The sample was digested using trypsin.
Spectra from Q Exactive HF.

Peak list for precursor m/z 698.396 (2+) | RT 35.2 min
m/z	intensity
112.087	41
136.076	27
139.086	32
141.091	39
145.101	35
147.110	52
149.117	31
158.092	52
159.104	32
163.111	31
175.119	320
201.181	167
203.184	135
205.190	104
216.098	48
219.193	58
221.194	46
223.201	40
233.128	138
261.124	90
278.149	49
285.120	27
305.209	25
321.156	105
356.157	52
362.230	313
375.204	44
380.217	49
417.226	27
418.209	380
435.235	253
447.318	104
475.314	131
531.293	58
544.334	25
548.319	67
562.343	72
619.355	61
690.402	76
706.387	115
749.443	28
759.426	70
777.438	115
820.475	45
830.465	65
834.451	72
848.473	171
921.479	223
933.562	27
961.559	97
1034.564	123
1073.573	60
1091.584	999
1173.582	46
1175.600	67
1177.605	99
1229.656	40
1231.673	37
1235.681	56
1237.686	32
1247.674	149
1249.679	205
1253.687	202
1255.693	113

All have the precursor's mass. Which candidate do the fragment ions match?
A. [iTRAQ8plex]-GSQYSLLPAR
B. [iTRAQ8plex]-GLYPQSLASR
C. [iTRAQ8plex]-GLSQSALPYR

C.

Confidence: near certain, 99%
Assignments: immonium R-NH3 112.087 | immonium Y 136.076 | y_1-NH3 158.092 | y_1 175.119 | int. SQ 216.098 | int. PY-CO 233.128 | int. PY 261.124 | y_2-NH3 321.156 | b_1 362.230 | y_3-H2O 417.226 | y_3-NH3 418.209 | y_3 435.235 | a_2 447.318 | b_2 475.314 | y_4-NH3 531.293 | b_3-H2O 544.334 | y_4 548.319 | b_3 562.343 | y_5 619.355 | b_4 690.402 | y_6 706.387 | a_5 749.443 | b_5-H2O 759.426 | b_5 777.438 | b_6-H2O 830.465 | y_7 834.451 | b_6 848.473 | y_8 921.479 | a_7 933.562 | b_7 961.559 | y_9 1034.564